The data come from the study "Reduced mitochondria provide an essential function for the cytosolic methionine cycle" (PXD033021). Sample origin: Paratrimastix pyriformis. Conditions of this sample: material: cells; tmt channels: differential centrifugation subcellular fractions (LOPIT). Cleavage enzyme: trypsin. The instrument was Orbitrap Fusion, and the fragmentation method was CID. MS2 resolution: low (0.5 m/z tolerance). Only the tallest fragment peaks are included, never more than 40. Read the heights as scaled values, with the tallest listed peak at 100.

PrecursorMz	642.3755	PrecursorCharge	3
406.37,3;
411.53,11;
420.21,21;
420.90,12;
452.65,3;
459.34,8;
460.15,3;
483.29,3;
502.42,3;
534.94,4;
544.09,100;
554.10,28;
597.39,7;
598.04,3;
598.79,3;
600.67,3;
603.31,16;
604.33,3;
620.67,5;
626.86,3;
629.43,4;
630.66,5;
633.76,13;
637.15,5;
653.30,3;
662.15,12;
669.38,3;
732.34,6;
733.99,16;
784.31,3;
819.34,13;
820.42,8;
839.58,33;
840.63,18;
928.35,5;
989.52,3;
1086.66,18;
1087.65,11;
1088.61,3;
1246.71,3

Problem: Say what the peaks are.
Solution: 603.31 y5 | 732.34 y6 | 819.34 y7 | 989.52 y9 | 1086.66 y10 | 544.09 y10(2+) | 733.99 y14(2+) | 459.34 b2 | 669.38 b4 | 839.58 b6 | 420.21 b6(2+) | 554.10 b9(2+) | 597.39 b10(2+) | 662.15 b11(2+) | 411.53 b6-H2O(2+) | 460.15 b2 M+1 | 604.33 y5 M+1 | 820.42 y7 M+1 | 840.63 b6 M+1 | 1087.65 y10 M+1

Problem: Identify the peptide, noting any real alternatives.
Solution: TK[TMT6plex]PIGLPGLSEPTVMR - confident

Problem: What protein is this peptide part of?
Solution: glycine dehydrogenase (aminomethyl-transferring) (B0F466), residues 58 to 73 (not unique: other genes encoding it, 1).

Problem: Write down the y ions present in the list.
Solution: y5, y6, y7, y9, y10 and y14.